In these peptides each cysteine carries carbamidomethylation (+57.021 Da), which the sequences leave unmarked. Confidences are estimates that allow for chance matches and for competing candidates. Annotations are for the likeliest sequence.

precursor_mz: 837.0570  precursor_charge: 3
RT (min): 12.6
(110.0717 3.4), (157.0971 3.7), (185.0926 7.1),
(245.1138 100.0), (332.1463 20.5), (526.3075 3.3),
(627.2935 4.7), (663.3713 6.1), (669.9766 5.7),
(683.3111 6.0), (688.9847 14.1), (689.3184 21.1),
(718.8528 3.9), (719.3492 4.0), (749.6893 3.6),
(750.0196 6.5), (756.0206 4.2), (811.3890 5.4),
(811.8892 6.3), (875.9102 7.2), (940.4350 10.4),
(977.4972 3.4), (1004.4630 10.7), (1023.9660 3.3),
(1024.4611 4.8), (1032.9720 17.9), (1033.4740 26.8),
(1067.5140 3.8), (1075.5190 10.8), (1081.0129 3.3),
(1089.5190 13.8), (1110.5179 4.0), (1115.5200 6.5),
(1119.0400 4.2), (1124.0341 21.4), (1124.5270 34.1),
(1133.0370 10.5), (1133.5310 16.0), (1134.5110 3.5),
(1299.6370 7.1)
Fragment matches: 245.11: y2 | 332.15: y3 | 526.31: b4 | 663.37: b5 | 977.50: b8 | 1299.64: b11 | 718.85: b12²⁺ | 811.39: b14²⁺ | 875.91: b15²⁺ | 940.44: b16²⁺ | 1004.46: b17²⁺ | 1032.97: b18²⁺ | 1089.52: b19²⁺ | 1133.04: b20²⁺ | 1023.97: b18-H2O²⁺ | 1024.46: b18-NH3²⁺ | 1081.01: b19-NH3²⁺ | 1124.03: b20-H2O²⁺ | 1124.53: b20-NH3²⁺ | 157.10: int. SP-CO | 185.09: int. SP | 110.07: imm H | 719.35: b12²⁺ iso1 | 811.89: b14²⁺ iso1 | 1033.47: b18²⁺ iso1 | 1133.53: b20²⁺ iso1
Peptide matches:
1. RQQLHGQEQGHHGQEEQGLSPE	99%
PTMs: none | Formula: C102H157N37O38 | Calculated monoisotopic mass: 2508.1490 Da | Error: +0.1 ppm | Matched intensity: 78% | Cleavages seen: 12 of 21 | Protein match: Protamine-2 (PRM2, P04554) | Residues: 18-39 | Taxon: Homo sapiens | Neutral mass: 2508.149 Da | Peptide ends: one end was not made by the enzyme

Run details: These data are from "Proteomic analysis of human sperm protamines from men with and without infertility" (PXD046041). The specimen is from Homo sapiens. The study assesses protamine isoforms and post-translational modifications in human sperm to find how they differ in infertile men with reduced sperm motility or low sperm count. Sperm from fertile normozoospermic men, infertile asthenozoospermic men and infertile oligoasthenoteratozoospermic men were analysed by top-down and bottom-up LC-MS. These bottom-up runs digest gel-isolated protamine bands with trypsin, chymotrypsin or elastase. Recorded for this sample: material: sperm; extract: acid-extracted protamines, gel bands of protamine 1 and 2. Enzymatic digestion was performed using chymotrypsin. Instrument used: Orbitrap Fusion Lumos.